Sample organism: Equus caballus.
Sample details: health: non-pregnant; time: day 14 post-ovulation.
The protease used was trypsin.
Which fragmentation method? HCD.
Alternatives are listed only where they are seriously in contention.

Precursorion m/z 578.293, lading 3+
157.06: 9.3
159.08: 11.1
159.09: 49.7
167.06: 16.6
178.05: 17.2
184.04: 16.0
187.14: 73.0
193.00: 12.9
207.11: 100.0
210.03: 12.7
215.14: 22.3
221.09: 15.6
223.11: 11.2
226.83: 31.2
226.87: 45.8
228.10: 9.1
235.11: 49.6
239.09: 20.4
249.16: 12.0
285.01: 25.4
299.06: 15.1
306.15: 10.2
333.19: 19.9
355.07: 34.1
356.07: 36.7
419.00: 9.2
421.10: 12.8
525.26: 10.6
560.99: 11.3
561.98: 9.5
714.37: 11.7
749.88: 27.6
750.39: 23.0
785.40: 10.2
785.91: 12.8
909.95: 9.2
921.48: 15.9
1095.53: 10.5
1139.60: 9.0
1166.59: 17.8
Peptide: YAASSYLTRTSAQWK, 0.90
Chemical formula: C78H117N21O24
Calculated monoisotopic mass: 1731.8580 Da
Explained intensity: 33%
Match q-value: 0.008
Measured neutral mass: 1731.857 Da
Residues the ladder does not order: S4-Q13, W14-K15
Annotated peaks:
333.19,y2
714.37,y12^2
749.88,y13^2
785.40,y14^2
235.11,b2
306.15,b3
207.11,a2
159.09,W immonium
785.91,y14^2 isotope